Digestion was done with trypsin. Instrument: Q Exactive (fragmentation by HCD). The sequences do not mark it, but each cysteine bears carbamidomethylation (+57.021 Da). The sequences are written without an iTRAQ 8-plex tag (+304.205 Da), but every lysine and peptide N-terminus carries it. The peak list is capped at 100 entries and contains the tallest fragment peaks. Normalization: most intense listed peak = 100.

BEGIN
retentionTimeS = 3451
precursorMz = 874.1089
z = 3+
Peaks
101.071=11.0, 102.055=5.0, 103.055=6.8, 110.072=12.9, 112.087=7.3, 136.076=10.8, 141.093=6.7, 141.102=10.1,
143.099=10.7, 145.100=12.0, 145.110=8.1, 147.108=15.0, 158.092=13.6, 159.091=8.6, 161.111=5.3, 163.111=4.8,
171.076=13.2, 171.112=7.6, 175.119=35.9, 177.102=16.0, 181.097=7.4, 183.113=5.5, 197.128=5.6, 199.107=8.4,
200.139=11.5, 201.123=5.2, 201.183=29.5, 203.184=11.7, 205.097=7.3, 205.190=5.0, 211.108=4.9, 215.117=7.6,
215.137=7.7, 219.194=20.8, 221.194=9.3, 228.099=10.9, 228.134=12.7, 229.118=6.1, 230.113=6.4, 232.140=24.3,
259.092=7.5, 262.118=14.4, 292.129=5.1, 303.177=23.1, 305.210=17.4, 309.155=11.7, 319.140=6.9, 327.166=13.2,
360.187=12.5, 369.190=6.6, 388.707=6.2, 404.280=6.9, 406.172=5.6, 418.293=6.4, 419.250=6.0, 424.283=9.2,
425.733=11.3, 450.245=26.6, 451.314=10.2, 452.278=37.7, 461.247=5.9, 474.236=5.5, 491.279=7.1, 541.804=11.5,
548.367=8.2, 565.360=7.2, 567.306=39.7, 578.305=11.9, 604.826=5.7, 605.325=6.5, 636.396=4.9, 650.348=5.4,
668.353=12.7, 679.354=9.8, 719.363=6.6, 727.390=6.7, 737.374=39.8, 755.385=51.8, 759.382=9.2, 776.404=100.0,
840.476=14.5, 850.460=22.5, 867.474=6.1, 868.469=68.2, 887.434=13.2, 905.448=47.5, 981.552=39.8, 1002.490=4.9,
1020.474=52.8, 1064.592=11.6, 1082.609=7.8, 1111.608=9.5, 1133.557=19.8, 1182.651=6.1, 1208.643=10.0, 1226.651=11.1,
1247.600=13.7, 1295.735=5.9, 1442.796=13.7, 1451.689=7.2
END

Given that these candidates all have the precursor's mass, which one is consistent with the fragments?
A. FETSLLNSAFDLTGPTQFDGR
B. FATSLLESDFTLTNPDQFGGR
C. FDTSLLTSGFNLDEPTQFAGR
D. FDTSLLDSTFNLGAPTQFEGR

C = FDTSLLTSGFNLDEPTQFAGR.

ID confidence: very strong
Assigned peaks: 175.119: y(1), 232.140: y(2), 303.177: y(3), 450.245: y(4), 578.305: y(5), 679.354: y(6), 776.404: y(7), 388.707: y(7)^2, 905.448: y(8), 1020.474: y(9), 1133.557: y(10), 1247.600: y(11), 1451.689: y(13), 452.278: b(1), 567.306: b(2), 668.353: b(3), 755.385: b(4), 868.469: b(5), 981.552: b(6), 1082.609: b(7), 1226.651: b(9), 158.092: y(1)-17, 215.117: y(2)-17, 759.382: y(7)-17, 887.434: y(8)-18, 650.348: b(3)-18, 737.374: b(4)-18, 850.460: b(5)-18, 1064.592: b(7)-18, 1208.643: b(9)-18, 424.283: a(1), 727.390: a(4), 840.476: a(5), 171.112: internal-PT-28, 177.102: internal-GF-28, 181.097: internal-PT-18, 183.113: internal-SL-18, 197.128: internal-LT-18, 199.107: internal-PT, 200.139: internal-NL-28, 201.123: internal-SL, 205.097: internal-GF, 215.137: internal-LT, 228.134: internal-NL, 229.118: internal-LD, 230.113: internal-TQ, 262.118: internal-FN, 292.129: internal-SGF, 309.155: internal-PTQ-18, 319.140: internal-GFN, 327.166: internal-PTQ, 406.172: internal-SGFN, 474.236: internal-PTQF, 101.071: immonium Q, 102.055: immonium E, 112.087: immonium R-17, 305.210: tag ion